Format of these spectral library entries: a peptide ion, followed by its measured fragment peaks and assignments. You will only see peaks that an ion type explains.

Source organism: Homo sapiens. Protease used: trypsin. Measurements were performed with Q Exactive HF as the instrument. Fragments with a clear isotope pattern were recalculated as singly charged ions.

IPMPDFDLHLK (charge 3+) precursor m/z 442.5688
m/z=147.113 | ab=11 | assignment=y1
m/z=183.150 | ab=7 | assignment=a2
m/z=199.132 | ab=6 | assignment=y3(2+)
m/z=211.144 | ab=10 | assignment=b2
m/z=242.186 | ab=2 | assignment=y2-18
m/z=260.197 | ab=12 | assignment=y2
m/z=342.186 | ab=3 | assignment=b3
m/z=344.127 | ab=2 | assignment=int(MPD)
m/z=360.154 | ab=5 | assignment=int(PDF)
m/z=364.235 | ab=5 | assignment=int(LHL)
m/z=379.247 | ab=2 | assignment=y3-18
m/z=397.254 | ab=26 | assignment=y3
m/z=475.181 | ab=21 | assignment=int(PDFD)
m/z=479.262 | ab=2 | assignment=int(DLHL)
m/z=483.755 | ab=3 | assignment=y8-18(2+)
m/z=510.339 | ab=34 | assignment=y4
m/z=513.248 | ab=5 | assignment=int(FDLH)
m/z=554.259 | ab=4 | assignment=b5
m/z=558.283 | ab=2 | assignment=y9(2+)
m/z=625.367 | ab=15 | assignment=y5
m/z=725.326 | ab=37 | assignment=int(PDFDLH)
m/z=772.434 | ab=29 | assignment=y6
m/z=887.462 | ab=42 | assignment=y7
m/z=984.515 | ab=100 | assignment=y8
m/z=1115.558 | ab=2 | assignment=y9
m/z=1325.689 | ab=7 | assignment=precursor
Confidence: 99%

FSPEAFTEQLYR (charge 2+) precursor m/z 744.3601
m/z=157.097 | ab=6 | assignment=int(SP-28)
m/z=158.092 | ab=7 | assignment=y1-17
m/z=175.118 | ab=39 | assignment=y1
m/z=185.091 | ab=13 | assignment=int(SP)
m/z=199.107 | ab=44 | assignment=int(PE-28)
m/z=207.112 | ab=24 | assignment=a2
m/z=214.154 | ab=6 | assignment=int(QL-28)
m/z=227.102 | ab=62 | assignment=int(PE)
m/z=235.108 | ab=9 | assignment=b2
m/z=242.151 | ab=8 | assignment=int(QL)
m/z=298.139 | ab=40 | assignment=int(PEA)
m/z=338.182 | ab=13 | assignment=y2
m/z=579.322 | ab=17 | assignment=y4
m/z=627.310 | ab=12 | assignment=y10(2+)
m/z=708.361 | ab=20 | assignment=y5
m/z=791.410 | ab=10 | assignment=y6-18
m/z=809.411 | ab=50 | assignment=y6
m/z=956.479 | ab=66 | assignment=y7
m/z=1027.517 | ab=100 | assignment=y8
m/z=1138.557 | ab=8 | assignment=y9-18
m/z=1139.540 | ab=11 | assignment=y9-17
m/z=1156.562 | ab=57 | assignment=y9
m/z=1253.602 | ab=30 | assignment=y10
Confidence: 99%

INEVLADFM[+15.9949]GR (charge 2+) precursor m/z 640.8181
m/z=175.119 | ab=27 | assignment=y1
m/z=200.140 | ab=10 | assignment=a2
m/z=211.108 | ab=17 | assignment=b2-17
m/z=228.134 | ab=56 | assignment=b2
m/z=232.141 | ab=8 | assignment=y2
m/z=329.182 | ab=6 | assignment=a3
m/z=340.151 | ab=10 | assignment=b3-17
m/z=343.163 | ab=23 | assignment=int(NEV)
m/z=357.177 | ab=62 | assignment=b3
m/z=439.217 | ab=13 | assignment=b4-17
m/z=456.243 | ab=10 | assignment=b4
m/z=462.246 | ab=33 | assignment=y4-64
m/z=526.242 | ab=19 | assignment=y4
m/z=577.274 | ab=19 | assignment=y5-64
m/z=648.310 | ab=52 | assignment=y6-64
m/z=712.308 | ab=50 | assignment=y6
m/z=761.396 | ab=100 | assignment=y7-64
m/z=825.389 | ab=50 | assignment=y7
m/z=860.463 | ab=40 | assignment=y8-64
m/z=924.461 | ab=24 | assignment=y8
m/z=1053.501 | ab=13 | assignment=y9
m/z=1103.541 | ab=13 | assignment=y10-64
Confidence: 99%

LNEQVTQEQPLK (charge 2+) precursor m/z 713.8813
m/z=147.113 | ab=31 | assignment=y1
m/z=200.140 | ab=9 | assignment=a2
m/z=211.107 | ab=26 | assignment=b2-17
m/z=228.134 | ab=65 | assignment=b2
m/z=260.197 | ab=16 | assignment=y2
m/z=329.183 | ab=12 | assignment=a3
m/z=339.167 | ab=34 | assignment=b3-18
m/z=340.153 | ab=19 | assignment=b3-17
m/z=357.177 | ab=42 | assignment=b3
m/z=357.249 | ab=100 | assignment=y3
m/z=359.158 | ab=10 | assignment=int(TQE)
m/z=372.150 | ab=15 | assignment=int(NEQ)
m/z=467.296 | ab=12 | assignment=y4-18
m/z=468.213 | ab=10 | assignment=b4-17
m/z=468.282 | ab=25 | assignment=y4-17
m/z=485.234 | ab=14 | assignment=b4
m/z=614.355 | ab=11 | assignment=y5
m/z=742.405 | ab=16 | assignment=y6
m/z=843.457 | ab=97 | assignment=y7
m/z=942.522 | ab=57 | assignment=y8
m/z=1053.545 | ab=16 | assignment=y9-17
m/z=1199.620 | ab=30 | assignment=y10
Confidence: 99%